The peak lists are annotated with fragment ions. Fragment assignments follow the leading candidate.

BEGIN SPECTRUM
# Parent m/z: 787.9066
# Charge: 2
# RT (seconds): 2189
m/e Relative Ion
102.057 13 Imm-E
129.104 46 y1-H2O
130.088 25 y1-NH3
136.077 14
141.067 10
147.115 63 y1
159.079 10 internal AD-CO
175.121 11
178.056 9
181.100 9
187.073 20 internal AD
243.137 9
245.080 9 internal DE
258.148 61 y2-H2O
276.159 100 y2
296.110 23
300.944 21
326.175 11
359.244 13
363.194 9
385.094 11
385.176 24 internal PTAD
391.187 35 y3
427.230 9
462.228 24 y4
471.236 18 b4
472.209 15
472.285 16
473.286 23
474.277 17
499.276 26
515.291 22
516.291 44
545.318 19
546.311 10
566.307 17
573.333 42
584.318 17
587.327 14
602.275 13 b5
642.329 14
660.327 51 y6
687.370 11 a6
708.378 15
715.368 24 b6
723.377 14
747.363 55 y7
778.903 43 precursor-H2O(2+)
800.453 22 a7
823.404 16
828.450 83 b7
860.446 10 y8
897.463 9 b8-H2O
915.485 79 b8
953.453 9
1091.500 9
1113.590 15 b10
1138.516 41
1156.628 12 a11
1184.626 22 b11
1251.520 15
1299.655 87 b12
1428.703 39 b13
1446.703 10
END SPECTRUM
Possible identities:
1. RGQEMIISPTADEK, probability 0.99
Chemical formula: C65H111N19O24S
Precursor error: +13.7 ppm
Explained intensity: 64%
Bond coverage: 9 of 13
Source protein: TrkA family potassium uptake protein (RAK27_16575, A0AAW9K6M1)
Neutral mass: 1573.799 Da
Order not shown by the fragments: R1-E4, P9-T10

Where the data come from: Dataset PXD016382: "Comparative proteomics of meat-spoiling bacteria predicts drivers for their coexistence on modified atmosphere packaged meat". The proteins underwent trypsin digestion. For these measurements the instrument was Q Exactive HF-X and fragmentation was done by HCD.